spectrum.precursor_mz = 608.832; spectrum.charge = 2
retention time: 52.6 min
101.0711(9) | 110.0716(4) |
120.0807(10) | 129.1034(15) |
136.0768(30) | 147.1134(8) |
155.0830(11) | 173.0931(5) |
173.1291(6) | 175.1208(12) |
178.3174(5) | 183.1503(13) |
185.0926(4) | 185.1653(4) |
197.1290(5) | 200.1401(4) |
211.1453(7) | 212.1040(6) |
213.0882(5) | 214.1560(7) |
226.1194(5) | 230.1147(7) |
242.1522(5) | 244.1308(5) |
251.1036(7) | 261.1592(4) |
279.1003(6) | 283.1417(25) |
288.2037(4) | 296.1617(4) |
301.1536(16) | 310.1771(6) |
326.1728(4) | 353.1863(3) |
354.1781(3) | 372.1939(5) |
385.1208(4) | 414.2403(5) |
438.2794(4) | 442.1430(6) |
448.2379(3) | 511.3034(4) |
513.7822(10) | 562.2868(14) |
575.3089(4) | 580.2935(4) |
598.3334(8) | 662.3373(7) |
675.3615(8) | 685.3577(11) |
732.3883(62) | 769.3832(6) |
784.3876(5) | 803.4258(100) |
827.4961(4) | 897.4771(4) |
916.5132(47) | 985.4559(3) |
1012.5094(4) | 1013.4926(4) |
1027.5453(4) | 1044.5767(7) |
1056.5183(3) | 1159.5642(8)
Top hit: ATQIAGLNC(cam)LR 0.99
PTMs: carbamidomethylation on C9 | Chemical formula: C50H89N17O16S | Theoretical neutral mass: 1215.6394 Da | Matched intensity: 56% | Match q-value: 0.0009 | Taxon: Homo sapiens | Order not fixed by the main ion series: A1-T2
Fragment ions: 803.4258 [y7] | 732.3883 [y6] | 916.5132 [y8] | 283.1417 [b3-H2O] | 301.1536 [b3] | 562.2868 [y4] | 175.1208 [y1] | 155.0830 [b2-H2O] | 101.0711 [imm(Q)] | 675.3615 [y5] | 230.1147 [internal TQ] | 214.1560 [internal QI-CO] | 1044.5767 [y9] | 212.1040 [internal TQ-H2O] | 414.2403 [b4] | 173.0931 [b2] | 242.1522 [internal QI] | 1027.5453 [y9-NH3] | 288.2037 [y2] | 448.2379 [y3]

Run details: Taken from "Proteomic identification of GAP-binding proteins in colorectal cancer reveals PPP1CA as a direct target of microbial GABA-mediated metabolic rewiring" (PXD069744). The sample analysed here came from Homo sapiens. Enzyme: trypsin. These are HCD spectra acquired on Orbitrap Fusion Lumos.